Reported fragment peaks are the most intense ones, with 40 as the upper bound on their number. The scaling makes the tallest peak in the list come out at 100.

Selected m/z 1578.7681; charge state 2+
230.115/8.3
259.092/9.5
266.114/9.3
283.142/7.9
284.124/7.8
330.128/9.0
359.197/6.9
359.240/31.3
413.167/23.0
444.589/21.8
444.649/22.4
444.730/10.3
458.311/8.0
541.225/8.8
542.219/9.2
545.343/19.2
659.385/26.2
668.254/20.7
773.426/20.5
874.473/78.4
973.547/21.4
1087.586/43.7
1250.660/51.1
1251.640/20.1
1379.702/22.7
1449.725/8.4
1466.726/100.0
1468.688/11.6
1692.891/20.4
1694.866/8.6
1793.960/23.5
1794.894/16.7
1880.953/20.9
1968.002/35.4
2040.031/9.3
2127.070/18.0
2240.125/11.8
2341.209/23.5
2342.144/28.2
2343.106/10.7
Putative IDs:
#1 QTAEESGITNSASSTLLSEYNVTNNSVALR [high]
PTMs: none | Precursor mass error: -0.1 ppm | Intensity explained: 76% | From protein: Cell division cycle 5-like protein (CDC5L, Q99459) | Residues: 322-351 | Observed mass: 3155.522 Da | Residues whose order the peaks leave open: Q1-T2, A3-I8, N10-A12, A28-R30
Assignments:
230.115/8.3 = b2
259.092/9.5 = int EE
266.114/9.3 = unknown
283.142/7.9 = b3-H2O
284.124/7.8 = b3-NH3
330.128/9.0 = int AEE
359.197/6.9 = int SGIT
359.240/31.3 = y3
413.167/23.0 = b4-NH3
444.589/21.8 = unknown
444.649/22.4 = unknown
444.730/10.3 = unknown
458.311/8.0 = y4
541.225/8.8 = b5-H2O
542.219/9.2 = b5-NH3
545.343/19.2 = y5
659.385/26.2 = y6
668.254/20.7 = unknown
773.426/20.5 = y7
874.473/78.4 = y8
973.547/21.4 = y9
1087.586/43.7 = y10
1250.660/51.1 = y11
1251.640/20.1 = unknown
1379.702/22.7 = y12
1449.725/8.4 = y13-NH3
1466.726/100.0 = y13
1468.688/11.6 = unknown
1692.891/20.4 = y15
1694.866/8.6 = unknown
1793.960/23.5 = y16
1794.894/16.7 = unknown
1880.953/20.9 = y17
1968.002/35.4 = y18
2040.031/9.3 = unknown
2127.070/18.0 = unknown
2240.125/11.8 = y21
2341.209/23.5 = y22
2342.144/28.2 = unknown
2343.106/10.7 = unknown

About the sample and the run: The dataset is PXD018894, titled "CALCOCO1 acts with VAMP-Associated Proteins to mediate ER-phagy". The sample was taken from Homo sapiens. Recorded for this sample: strain: Flp-In T-REx HEK293; material: cell lysate; genotype: stable expression of EGFP-CALCOCO1; treatment: bait: EGFP-CALCOCO1; extract: GFP immunoprecipitate. The digesting enzyme was trypsin. Which instrument and fragmentation? Q Exactive and HCD.